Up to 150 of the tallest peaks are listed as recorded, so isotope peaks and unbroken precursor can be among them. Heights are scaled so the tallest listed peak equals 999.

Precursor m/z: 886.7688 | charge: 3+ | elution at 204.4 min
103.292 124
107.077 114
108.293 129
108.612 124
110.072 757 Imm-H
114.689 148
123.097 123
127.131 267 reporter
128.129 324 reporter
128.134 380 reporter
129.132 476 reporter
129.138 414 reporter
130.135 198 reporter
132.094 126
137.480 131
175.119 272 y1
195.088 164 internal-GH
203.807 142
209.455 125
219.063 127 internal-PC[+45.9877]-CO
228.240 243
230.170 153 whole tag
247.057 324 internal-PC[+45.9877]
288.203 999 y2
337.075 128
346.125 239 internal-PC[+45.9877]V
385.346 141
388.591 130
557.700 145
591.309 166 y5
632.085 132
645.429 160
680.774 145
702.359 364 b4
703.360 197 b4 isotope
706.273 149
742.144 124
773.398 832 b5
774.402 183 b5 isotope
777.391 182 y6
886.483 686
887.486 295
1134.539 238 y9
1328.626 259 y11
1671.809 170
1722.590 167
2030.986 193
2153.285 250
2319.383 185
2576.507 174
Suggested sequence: [+229.1629]-NQTEAIPC[+45.9877]VVGHEEVWTSDIR
Conf.: 0.90
Elemental formula: C111[13C]4H181N30[15N]O37S2; Theoretical neutral mass: 2657.2781 Da; Error: +2.4 ppm; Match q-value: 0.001; Protein: Multifunctional fusion protein (ALDH4A1, G1T970); Observed mass: 2657.285 Da

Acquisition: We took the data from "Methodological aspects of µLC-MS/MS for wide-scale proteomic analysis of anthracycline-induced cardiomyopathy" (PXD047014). organism=Oryctolagus cuniculus. Conditions of this sample: strain: New Zealand White; material: left ventricular myocardium; tmt channels: daunorubicin-treated and saline control, 3 animals each. The digest was prepared with trypsin. Instrument: Q Exactive, HCD.